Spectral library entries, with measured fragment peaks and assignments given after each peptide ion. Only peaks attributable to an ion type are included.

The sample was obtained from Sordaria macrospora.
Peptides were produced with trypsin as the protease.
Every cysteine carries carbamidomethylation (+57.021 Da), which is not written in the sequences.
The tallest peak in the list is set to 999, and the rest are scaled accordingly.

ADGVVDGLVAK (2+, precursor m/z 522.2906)
86.097 | 302 L/I immonium
129.102 | 349 y1-H2O
147.113 | 123 y1
157.097 | 55 internal GV
159.076 | 190 a2
187.071 | 337 b2
218.150 | 203 y2
244.093 | 476 b3
270.181 | 56 internal GLV
272.124 | 126 internal DGV
286.139 | 143 internal DGL
315.165 | 261 a4
317.218 | 173 y3
325.149 | 79 b4-H2O
343.160 | 126 b4
385.208 | 238 internal VDGL
487.323 | 268 y5
602.350 | 421 y6
701.419 | 999 y7
857.508 | 192 y9
Match confidence: 0.99

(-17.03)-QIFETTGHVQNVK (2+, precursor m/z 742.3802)
120.081 | 999 F immonium
129.102 | 195 y1-H2O
130.086 | 177 y1-NH3
147.113 | 337 y1
197.128 | 77 a2
246.181 | 112 y2
277.118 | 426 internal FE
360.154 | 104 internal FET-H2O
360.223 | 183 y3
372.191 | 394 b3
378.164 | 90 internal FET
470.272 | 83 y4-H2O
471.253 | 108 y4-NH3
488.284 | 317 y4
492.266 | 158 y9²⁺
501.233 | 130 b4
556.788 | 78 y10²⁺
584.271 | 80 b5-H2O
587.351 | 274 y5
602.286 | 95 b5
630.325 | 105 y11²⁺
685.314 | 167 b6-H2O
724.408 | 235 y6
733.374 | 122 precursor-H2O²⁺
781.433 | 590 y7
869.418 | 117 a8
882.476 | 565 y8
897.409 | 225 b8
983.526 | 643 y9
996.478 | 186 b9
1112.564 | 189 y10
1124.535 | 205 b10
1238.573 | 299 b11
1337.639 | 204 b12
Match confidence: 0.99

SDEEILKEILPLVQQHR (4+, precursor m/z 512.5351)
175.071 | 131 a2
175.119 | 107 y1
183.149 | 145 internal LP-CO
203.066 | 137 b2
211.144 | 122 internal LP
215.139 | 30 internal EI-CO
242.186 | 28 internal LK
243.134 | 36 internal EI
245.077 | 43 internal DE
259.092 | 47 internal EE
312.177 | 74 y2
371.228 | 36 internal LKE
374.118 | 38 internal DEE
440.237 | 128 y3
461.151 | 55 b4
484.314 | 103 internal EILK
551.267 | 68 y4-NH3
568.294 | 429 y4
574.232 | 36 b5
650.334 | 46 y5-NH3
667.362 | 558 y5
780.449 | 184 y6
860.473 | 29 y7-NH3
877.498 | 999 y7
926.437 | 46 b8-H2O
944.454 | 119 b8
1057.543 | 95 b9
1170.618 | 35 b10
Match confidence: 0.99